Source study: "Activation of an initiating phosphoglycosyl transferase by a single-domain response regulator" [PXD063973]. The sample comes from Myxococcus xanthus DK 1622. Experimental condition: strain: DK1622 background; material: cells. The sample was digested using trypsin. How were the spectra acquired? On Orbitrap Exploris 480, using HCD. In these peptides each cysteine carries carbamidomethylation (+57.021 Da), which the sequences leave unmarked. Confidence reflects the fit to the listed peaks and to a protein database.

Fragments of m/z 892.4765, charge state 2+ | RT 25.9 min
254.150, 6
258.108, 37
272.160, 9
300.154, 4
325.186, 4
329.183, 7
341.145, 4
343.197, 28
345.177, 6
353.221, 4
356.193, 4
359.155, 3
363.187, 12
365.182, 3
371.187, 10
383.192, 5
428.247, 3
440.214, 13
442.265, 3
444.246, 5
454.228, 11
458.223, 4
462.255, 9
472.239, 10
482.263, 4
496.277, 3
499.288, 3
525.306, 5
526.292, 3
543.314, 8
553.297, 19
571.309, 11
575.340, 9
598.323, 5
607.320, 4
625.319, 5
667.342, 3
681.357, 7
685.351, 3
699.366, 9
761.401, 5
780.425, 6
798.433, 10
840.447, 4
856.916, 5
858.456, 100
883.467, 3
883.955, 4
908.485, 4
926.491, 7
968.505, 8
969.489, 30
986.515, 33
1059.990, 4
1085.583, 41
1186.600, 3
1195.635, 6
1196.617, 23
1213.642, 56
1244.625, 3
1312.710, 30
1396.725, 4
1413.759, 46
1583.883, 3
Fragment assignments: {"363.19": "y(3) +ESK", "462.26": "y(4) +V", "575.34": "y(5) +L", "761.40": "y(7) +GE", "858.46": "y(8) +P", "986.52": "y(9) +Q", "1085.58": "y(10) +V", "1213.64": "y(11) +Q", "607.32": "y(11)++", "1312.71": "y(12) +V", "1413.76": "y(13) +T", "258.11": "b(3) +AEG", "472.24": "b(5) +IT", "571.31": "b(6) +V", "699.37": "b(7) +Q", "798.43": "b(8) +V", "926.49": "b(9) +Q", "345.18": "y(3)-H2O", "444.25": "y(4)-H2O", "840.45": "y(8)-H2O", "968.51": "y(9)-H2O", "969.49": "y(9)-NH3", "1195.64": "y(11)-H2O", "1196.62": "y(11)-NH3", "598.32": "y(11)-H2O++", "1396.73": "y(13)-NH3", "454.23": "b(5)-H2O", "553.30": "b(6)-H2O", "681.36": "b(7)-H2O", "780.43": "b(8)-H2O", "908.49": "b(9)-H2O", "543.31": "a(6)", "883.47": "precursor-H2O++", "883.96": "precursor-NH3++", "254.15": "int. GIT-H2O", "272.16": "int. GIT", "300.15": "int. EGI", "325.19": "int. VQP", "329.18": "int. TVQ", "356.19": "int. QVQ", "428.25": "int. TVQV", "442.27": "int. ITVQ", "496.28": "int. PGELV", "625.32": "int. PGELVE"}
Top candidate: AEGITVQVQPGELVESK, probability 99%
Modifications: none | Calculated mass: 1782.9363 Da | Mass error: +1.2 ppm | Bonds covered: 11 of 16 | Taxon: Myxococcus xanthus | Order not shown by the fragments: A1-G3, G11-E12, E15-K17